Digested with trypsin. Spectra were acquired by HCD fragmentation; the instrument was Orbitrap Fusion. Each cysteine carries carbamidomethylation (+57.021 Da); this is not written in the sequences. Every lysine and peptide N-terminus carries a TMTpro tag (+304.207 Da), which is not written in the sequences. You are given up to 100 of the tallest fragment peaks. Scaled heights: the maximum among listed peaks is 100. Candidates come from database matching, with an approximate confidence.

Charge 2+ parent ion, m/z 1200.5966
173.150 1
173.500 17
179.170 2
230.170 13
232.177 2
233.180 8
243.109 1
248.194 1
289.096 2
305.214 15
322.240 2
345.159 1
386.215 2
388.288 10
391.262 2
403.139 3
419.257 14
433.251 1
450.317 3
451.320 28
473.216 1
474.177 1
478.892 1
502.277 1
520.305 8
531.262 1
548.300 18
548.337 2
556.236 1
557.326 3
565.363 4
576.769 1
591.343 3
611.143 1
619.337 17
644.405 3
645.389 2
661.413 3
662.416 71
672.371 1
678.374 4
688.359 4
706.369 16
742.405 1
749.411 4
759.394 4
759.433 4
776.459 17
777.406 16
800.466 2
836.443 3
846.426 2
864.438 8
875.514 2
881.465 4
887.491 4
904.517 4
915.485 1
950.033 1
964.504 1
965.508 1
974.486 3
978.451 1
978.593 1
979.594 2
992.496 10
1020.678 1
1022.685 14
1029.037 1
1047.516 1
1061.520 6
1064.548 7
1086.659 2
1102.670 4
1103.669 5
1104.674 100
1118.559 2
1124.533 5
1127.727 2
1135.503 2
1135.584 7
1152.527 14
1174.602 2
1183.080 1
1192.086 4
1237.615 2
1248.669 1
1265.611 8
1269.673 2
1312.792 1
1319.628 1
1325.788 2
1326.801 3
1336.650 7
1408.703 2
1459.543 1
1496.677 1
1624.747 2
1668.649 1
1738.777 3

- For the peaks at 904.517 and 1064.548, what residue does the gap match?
  Taking the difference yields 160.031, in agreement with cysteine (C) with carbamidomethylation, residue mass 160.031.

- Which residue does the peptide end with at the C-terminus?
  Lysine, K.

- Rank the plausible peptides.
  {"NEASASQCIACQNPNK": 0.99}

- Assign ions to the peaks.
  451.320 = y1; 565.363 = y2; 662.416 = y3; 776.459 = y4; 904.517 = y5; 1064.548 = y6; 1135.584 = y7; 1248.669 = y8; 1408.703 = y9; 419.257 = b1; 548.300 = b2; 619.337 = b3; 706.369 = b4; 777.406 = b5; 864.438 = b6; 992.496 = b7; 1152.527 = b8; 1265.611 = b9; 1336.650 = b10; 1496.677 = b11; 1624.747 = b12; 1738.777 = b13; 548.337 = y2-NH3; 644.405 = y3-H2O; 645.389 = y3-NH3; 759.433 = y4-NH3; 887.491 = y5-NH3; 1047.516 = y6-NH3; 1118.559 = y7-NH3; 688.359 = b4-H2O; 759.394 = b5-H2O; 846.426 = b6-H2O; 974.486 = b7-H2O; 1135.503 = b8-NH3; 1319.628 = b10-NH3; 391.262 = a1; 520.305 = a2; 591.343 = a3; 678.374 = a4; 749.411 = a5; 836.443 = a6; 964.504 = a7; 1124.533 = a8; 1237.615 = a9; 1192.086 = parent-NH3++; 243.109 = internal QN; 289.096 = internal QC; 345.159 = internal CIA; 403.139 = internal CQN; 473.216 = internal QCIA; 474.177 = internal ACQN; 305.214 = tag ion; 965.508 = a7 iso1

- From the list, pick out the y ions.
  y1, y2, y3, y4, y5, y6, y7, y8 and y9.

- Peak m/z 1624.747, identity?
  mz=1624.747; ion=b12; description=the first 12 residues (NEASASQCIACQ), charge 1+

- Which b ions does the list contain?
  b1, b2, b3, b4, b5, b6, b7, b8, b9, b10, b11, b12 and b13.

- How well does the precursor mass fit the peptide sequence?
  The theoretical value, m/z 1200.5982, yields a relative error of -1.3 ppm.